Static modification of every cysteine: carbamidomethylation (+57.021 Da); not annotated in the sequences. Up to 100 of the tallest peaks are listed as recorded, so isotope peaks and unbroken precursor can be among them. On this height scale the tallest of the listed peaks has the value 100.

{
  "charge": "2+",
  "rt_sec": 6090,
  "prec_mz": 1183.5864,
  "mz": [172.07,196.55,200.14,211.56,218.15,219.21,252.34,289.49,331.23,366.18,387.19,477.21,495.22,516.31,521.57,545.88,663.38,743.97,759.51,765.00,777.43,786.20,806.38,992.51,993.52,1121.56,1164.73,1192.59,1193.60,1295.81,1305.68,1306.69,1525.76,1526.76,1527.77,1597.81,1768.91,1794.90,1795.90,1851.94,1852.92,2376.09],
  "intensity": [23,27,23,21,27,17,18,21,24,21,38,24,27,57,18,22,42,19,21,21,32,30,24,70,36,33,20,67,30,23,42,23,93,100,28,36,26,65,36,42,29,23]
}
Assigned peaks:
ion	m/z
y(2) +AK	218.15
y(3) +L	331.23
y(5) +GQ	516.31
y(6) +F	663.38
y(7) +N	777.43
y(9) +SQ	992.51
y(10) +E	1121.56
y(11) +A	1192.59
y(12) +L	1305.68
y(14) +GY	1525.76
y(17) +PTA	1794.90
y(18) +G	1851.94
b(4)	387.19
y(2)-H2O	200.14
internal SQNF	477.21
y(9) 13C	993.52
y(11) 13C	1193.60
y(12) 13C	1306.69
y(14) 13C	1526.76
y(14) 13C2	1527.77
y(17) 13C	1795.90
ID: TGVEQGPTAGYLAESQNFGQLAK
Probability: 99%
Molecular formula: C103H160N28O36; Monoisotopic mass: 2365.1550 Da; Species: Sparus aurata; Precursor neutral mass: 2365.158 Da

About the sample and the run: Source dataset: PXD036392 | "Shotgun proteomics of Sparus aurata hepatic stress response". Derived from Sparus aurata. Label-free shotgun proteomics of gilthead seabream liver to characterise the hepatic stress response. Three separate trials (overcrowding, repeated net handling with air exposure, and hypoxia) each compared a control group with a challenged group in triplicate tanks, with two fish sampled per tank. Liver proteins extracted in urea/thiourea/CHAPS, cleaned up, SP3 digestion with Trypsin/LysC; 500 ng peptides on nanoLC (50 cm C18 EASY-Spray) coupled to Q Exactive, positive-mode DDA top-10 HCD, label-free. The proteins underwent trypsin digestion. Acquisition was done on Q Exactive.